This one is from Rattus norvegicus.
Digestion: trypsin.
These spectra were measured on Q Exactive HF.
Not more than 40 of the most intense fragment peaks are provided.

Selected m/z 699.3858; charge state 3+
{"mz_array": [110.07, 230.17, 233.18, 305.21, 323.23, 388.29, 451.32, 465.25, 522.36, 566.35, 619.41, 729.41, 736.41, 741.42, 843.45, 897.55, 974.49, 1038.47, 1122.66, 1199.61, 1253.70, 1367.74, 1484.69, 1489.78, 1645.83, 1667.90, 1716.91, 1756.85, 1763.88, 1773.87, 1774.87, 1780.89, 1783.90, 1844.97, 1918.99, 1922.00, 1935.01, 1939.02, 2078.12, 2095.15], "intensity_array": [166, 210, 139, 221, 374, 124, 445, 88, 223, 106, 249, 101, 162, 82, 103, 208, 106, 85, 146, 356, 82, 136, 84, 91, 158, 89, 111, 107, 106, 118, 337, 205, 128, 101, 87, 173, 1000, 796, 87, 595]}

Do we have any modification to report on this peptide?
Yes, list a TMTpro tag on the N-terminus, carbamidomethylation on C1, a TMTpro tag on K2 and a TMTpro tag on K9.

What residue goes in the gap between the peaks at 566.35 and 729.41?
The spacing comes out at 163.06. That corresponds to tyrosine (Y), residue mass 163.06.

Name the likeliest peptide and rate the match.
* (+304.21)-C(+57.02)K(+304.21)PQMNYDK(+304.21), confident

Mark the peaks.
305.21 cleaved tag; 451.32 y1; 465.25 b1; 566.35 y2; 729.41 y3; 843.45 y4; 897.55 b2; 974.49 y5; 1122.66 b4; 1199.61 y7; 1253.70 b5; 1367.74 b6; 1645.83 b8

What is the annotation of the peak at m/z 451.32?
Identity of m/z 451.32: y1 - the last residue (K), charge 1+.